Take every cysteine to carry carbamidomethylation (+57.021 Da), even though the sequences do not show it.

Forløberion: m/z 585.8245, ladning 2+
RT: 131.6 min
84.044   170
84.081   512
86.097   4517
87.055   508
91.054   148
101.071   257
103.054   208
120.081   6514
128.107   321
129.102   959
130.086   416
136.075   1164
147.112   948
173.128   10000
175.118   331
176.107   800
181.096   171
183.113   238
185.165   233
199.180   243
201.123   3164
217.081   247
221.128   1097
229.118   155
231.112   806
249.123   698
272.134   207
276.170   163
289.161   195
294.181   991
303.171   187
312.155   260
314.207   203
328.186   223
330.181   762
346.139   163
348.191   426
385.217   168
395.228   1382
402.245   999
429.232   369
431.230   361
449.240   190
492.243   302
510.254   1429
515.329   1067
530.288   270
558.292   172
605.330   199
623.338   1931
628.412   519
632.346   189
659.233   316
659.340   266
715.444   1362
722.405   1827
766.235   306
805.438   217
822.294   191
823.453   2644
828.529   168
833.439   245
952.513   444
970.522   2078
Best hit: SLFTVLDTFK (0.99)
Modified residues: none; Elemental formula: C56H87N11O16; Calculated mass: 1169.6332 Da; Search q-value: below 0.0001; Neutral mass: 1169.634 Da
Fragment matches:
84.08 → Imm-K-17
86.10 → Imm-L/I
120.08 → Imm-F
129.10 → y1-18
130.09 → y1-17
147.11 → y1
173.13 → a2
183.11 → b2-18
201.12 → b2
217.08 → internal-DT
221.13 → internal-FT-28
229.12 → internal-LD
231.11 → internal-FT-18
249.12 → internal-FT
276.17 → y2-18
294.18 → y2
303.17 → y5-18^2
314.21 → internal-TVL
328.19 → internal-VLD
330.18 → b3-18
348.19 → b3
395.23 → y3
429.23 → internal-TVLD
431.23 → b4-18
449.24 → b4
492.24 → y4-18
510.25 → y4
605.33 → y5-18
623.34 → y5
722.41 → y6
805.44 → y7-18
823.45 → y7
952.51 → y8-18
970.52 → y8

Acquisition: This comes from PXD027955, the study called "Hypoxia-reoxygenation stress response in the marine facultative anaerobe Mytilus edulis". This sample is of Mytilus edulis origin. Digestive gland mitochondria; Pro-Q Diamond phosphoprotein enrichment; short SDS-PAGE, in-gel reduction, alkylation, trypsin digestion, StageTip cleanup; nano-LC reversed phase ESI-MS/MS on Q Exactive Plus, label-free. The sample: material: digestive gland mitochondria; extract: phosphoprotein enrichment; treatment: normoxic control. Proteins were cut into peptides with trypsin.